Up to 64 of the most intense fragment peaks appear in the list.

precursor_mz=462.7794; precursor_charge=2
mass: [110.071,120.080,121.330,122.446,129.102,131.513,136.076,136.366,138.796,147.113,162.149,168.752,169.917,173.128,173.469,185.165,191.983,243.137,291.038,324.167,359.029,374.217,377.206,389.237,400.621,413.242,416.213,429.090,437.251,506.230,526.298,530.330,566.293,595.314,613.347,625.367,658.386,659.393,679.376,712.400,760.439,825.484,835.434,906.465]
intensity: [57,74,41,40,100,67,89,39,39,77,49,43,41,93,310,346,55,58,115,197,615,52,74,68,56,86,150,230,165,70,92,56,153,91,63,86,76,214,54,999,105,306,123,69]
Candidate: VLSVHIEK
Confidence in the match: near certain, 99%
Share of listed intensity explained: 45%
Bonds covered: 6 of 7
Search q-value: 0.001
Protein: DNAJ domain-containing protein Mas5 (mas5, B6JVM1)
Species: Schizosaccharomyces japonicus
Observed mass: 923.544 Da
Identified fragments: 110.071 Imm-H, 129.102 y1-H2O, 147.113 y1, 185.165 a2, 324.167 int SVH, 389.237 y3, 413.242 y7^2, 437.251 int LSVH, 526.298 y4, 625.367 y5, 712.400 y6, 760.439 b7-H2O, 825.484 y7

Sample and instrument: The biological material was derived from Schizosaccharomyces japonicus. Protease for the digest: trypsin. Instrument: Orbitrap Fusion, HCD.